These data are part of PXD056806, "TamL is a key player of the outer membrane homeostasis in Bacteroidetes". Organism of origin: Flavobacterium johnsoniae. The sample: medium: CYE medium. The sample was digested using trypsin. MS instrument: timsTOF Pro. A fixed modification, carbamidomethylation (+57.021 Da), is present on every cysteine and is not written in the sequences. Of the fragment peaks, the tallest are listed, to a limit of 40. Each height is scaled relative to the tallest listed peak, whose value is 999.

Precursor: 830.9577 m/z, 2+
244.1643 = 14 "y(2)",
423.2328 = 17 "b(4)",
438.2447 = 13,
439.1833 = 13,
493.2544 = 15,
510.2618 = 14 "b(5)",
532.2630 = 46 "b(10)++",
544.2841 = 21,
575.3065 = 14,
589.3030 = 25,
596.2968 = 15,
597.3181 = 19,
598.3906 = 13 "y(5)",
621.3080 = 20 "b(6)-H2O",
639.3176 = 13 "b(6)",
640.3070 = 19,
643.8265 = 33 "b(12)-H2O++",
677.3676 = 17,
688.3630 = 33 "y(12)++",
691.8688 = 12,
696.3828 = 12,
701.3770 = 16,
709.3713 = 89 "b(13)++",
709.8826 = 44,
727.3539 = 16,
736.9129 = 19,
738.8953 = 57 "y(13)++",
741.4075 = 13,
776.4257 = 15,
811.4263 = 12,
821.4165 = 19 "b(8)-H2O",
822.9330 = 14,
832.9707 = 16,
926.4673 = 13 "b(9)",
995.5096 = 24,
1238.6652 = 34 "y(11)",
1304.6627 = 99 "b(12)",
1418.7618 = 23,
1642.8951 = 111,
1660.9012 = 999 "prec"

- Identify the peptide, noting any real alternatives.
  * IATHSESLSHLQIPK, 99%